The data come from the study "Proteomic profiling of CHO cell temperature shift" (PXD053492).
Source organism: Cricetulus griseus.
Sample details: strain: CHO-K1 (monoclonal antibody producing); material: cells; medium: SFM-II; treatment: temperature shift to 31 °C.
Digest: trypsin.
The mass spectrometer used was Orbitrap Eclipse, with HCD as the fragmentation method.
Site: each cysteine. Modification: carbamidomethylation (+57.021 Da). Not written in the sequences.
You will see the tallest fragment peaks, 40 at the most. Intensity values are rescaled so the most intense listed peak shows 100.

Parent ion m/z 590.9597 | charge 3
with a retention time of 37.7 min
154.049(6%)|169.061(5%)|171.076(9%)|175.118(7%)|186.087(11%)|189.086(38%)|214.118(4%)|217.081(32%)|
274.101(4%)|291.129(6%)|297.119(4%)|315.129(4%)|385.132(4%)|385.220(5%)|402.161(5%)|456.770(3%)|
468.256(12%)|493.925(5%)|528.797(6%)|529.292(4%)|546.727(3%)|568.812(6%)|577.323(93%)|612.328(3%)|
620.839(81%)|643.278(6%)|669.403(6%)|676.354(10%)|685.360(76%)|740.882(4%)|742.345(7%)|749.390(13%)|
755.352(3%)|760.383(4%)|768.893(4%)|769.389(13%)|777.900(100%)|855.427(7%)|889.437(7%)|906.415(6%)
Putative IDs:
- SEGQESPGSSRPGVAGLR, probability 99%
Modified residues: none | Elemental formula: C71H119N25O28 | Precursor error: -4.7 ppm | Explained intensity: 85% | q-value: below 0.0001 | Source protein: PDZ and LIM domain 5 (Pdlim5, A0A8C2N4Q4) | Species: Cricetulus griseus | Residues whose order the peaks leave open: S1-E2, G8-S9, S10-R11, P12-G16
Explained peaks: y1 (175.12), y7 (669.40), y9++ (456.77), y11++ (528.80), y12++ (577.32), y13++ (620.84), y14++ (685.36), y15++ (749.39), y16++ (777.90), b2 (217.08), b3 (274.10), b4 (402.16), b16++ (742.35), y12-NH3++ (568.81), y13-NH3++ (612.33), y14-H2O++ (676.35), y15-NH3++ (740.88), y16-H2O++ (768.89), y16-NH3++ (769.39), b4-NH3 (385.13), a2 (189.09), GQ internal (186.09), EGQ-H2O internal (297.12), EGQ internal (315.13)